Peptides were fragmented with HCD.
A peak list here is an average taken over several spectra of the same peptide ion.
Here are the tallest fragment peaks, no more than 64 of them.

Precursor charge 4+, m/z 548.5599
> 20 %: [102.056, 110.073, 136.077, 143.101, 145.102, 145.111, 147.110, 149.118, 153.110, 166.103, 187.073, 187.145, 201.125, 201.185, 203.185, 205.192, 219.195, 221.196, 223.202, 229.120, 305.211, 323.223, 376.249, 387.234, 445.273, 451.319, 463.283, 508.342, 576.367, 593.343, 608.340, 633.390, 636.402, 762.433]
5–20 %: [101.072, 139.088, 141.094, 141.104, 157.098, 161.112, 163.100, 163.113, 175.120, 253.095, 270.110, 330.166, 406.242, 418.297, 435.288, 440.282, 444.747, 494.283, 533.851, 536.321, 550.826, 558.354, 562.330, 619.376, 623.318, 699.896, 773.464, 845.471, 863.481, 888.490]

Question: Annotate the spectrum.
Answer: y1 +K[iTRAQ8plex] (451.319); y2 +G (508.342); y3 +Q (636.402); y4 +H (773.464); y4²⁺ (387.234); y5 +D (888.490); y5²⁺ (444.747); y6²⁺ +V (494.283); y7²⁺ +I (550.826); y8²⁺ +D (608.340); b1 +[iTRAQ8plex]-A (376.249); b2 +S (463.283); b3 +L (576.367); b4 +G (633.390); b5 +E (762.433); b6 +T (863.481); y3-NH3 (619.376); b2-H2O (445.273); b3-H2O (558.354); b6-H2O (845.471); a2 (435.288); int GE (187.073); int SL (201.125); int ID (229.120); int DH (253.095); int TID (330.166); imm Q (101.072); imm E (102.056); imm H (110.073); whole tag (305.211)

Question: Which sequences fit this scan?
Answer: [iTRAQ8plex]-ASLGETIDIVDHQGK[iTRAQ8plex] - 99%

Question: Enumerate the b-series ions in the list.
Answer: b1, b2, b3, b4, b5 and b6.